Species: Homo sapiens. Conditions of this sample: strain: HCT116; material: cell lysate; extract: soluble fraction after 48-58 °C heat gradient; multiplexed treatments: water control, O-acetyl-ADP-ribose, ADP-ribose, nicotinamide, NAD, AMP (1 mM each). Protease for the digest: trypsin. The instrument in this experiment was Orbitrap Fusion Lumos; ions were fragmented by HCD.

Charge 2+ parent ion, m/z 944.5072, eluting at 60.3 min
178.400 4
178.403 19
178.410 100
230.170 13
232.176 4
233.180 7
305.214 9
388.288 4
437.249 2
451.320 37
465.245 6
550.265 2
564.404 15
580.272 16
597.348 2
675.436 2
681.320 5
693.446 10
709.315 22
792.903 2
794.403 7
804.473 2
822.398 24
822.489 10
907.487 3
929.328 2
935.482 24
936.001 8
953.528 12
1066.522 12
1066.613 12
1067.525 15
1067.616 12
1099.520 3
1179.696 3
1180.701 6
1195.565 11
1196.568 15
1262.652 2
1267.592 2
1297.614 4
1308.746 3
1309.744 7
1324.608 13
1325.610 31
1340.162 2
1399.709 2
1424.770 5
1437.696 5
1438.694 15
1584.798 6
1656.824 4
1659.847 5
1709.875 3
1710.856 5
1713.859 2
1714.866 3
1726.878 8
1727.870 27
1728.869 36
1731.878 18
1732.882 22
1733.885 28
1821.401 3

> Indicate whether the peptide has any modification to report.
Yes, the following: a TMTpro tag on the N-terminus, carbamidomethylation on C1 and a TMTpro tag on K10.

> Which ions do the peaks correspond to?
451.320 is y1, 822.398 is b4, 935.482 is b5, 709.315 is b3, 580.272 is b2, 564.404 is y2, 1067.525 is b6 isotope, 1196.568 is b7 isotope, 1324.608 is b8, 1067.616 is y6 isotope, 1066.522 is b6, 1066.613 is y6, 953.528 is y5, 1195.565 is b7, 822.489 is y4, 693.446 is y3, 305.214 is intact tag, 936.001 is parent-NH3++, 794.403 is a4, 465.245 is b1, 1437.696 is b9, 681.320 is a3, 907.487 is a5, 1179.696 is y7, 1308.746 is y8, 437.249 is a1, 804.473 is y4-H2O, 675.436 is y3-H2O

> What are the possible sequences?
  (tmtpro)-C(cam)DEILMEEIK(tmtpro): very strong, 99%

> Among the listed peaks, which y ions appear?
y1, y2, y3, y4, y5, y6, y7 and y8.